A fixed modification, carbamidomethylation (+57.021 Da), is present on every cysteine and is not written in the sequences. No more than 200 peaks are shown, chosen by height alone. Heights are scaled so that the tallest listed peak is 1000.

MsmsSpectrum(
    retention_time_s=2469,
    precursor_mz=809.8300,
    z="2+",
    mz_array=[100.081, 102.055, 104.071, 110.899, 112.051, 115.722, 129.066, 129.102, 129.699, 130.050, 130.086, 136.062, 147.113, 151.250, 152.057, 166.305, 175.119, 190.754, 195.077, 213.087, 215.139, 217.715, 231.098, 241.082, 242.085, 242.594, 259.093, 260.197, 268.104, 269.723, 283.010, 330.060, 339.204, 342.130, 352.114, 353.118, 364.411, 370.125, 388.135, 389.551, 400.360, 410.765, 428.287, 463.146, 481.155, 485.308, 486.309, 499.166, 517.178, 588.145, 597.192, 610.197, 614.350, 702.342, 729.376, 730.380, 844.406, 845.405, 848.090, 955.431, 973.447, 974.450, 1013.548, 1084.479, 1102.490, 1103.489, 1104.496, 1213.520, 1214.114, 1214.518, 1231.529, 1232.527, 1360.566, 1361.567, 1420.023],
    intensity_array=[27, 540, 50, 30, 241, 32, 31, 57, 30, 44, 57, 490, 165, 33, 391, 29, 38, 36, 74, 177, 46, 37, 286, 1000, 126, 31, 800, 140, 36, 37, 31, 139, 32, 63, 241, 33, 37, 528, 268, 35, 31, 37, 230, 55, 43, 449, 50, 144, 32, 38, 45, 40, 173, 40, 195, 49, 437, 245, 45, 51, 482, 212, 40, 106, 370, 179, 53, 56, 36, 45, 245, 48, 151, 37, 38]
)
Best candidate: EEEEEEDDEGPALK (firm)
PTMs: none; Bond coverage: 11 of 13; From protein: Parathymosin (PTMS, P20962); Position in protein: 67-80; Precursor neutral mass: 1617.645 Da; Residues whose order the peaks leave open: P11-A12
Fragment matches: 241.082 is b2-H2O; 259.093 is b2; 102.055 is a1; 370.125 is b3-H2O; 973.447 is y9; 485.308 is y5; 844.406 is y8; 1102.490 is y10; 231.098 is a2; 388.135 is b3; 845.405 is y8 M+1; 1231.529 is y11; 428.287 is y4; 974.450 is y9 M+1; 729.376 is y7; 1103.489 is y10 M+1; 614.350 is y6; 147.113 is y1; 1360.566 is y12; 499.166 is b4-H2O; 260.197 is y2; 242.085 is b2-H2O M+1; 1084.479 is y10-H2O; 129.102 is y1-H2O; 130.086 is y1-NH3; 1213.520 is y11-H2O; 1104.496 is y10 M+2; 955.431 is y9-H2O; 486.309 is y5 M+1; 730.380 is y7 M+1; 1232.527 is y11 M+1; 1214.518 is y11-H2O M+1; 1361.567 is y12 M+1; 517.178 is b4; 339.204 is internal-GPAL

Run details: In terms of species, the sample is from Homo sapiens. Sample details: method: Q Exactive. MS2 fragmentation method: HCD.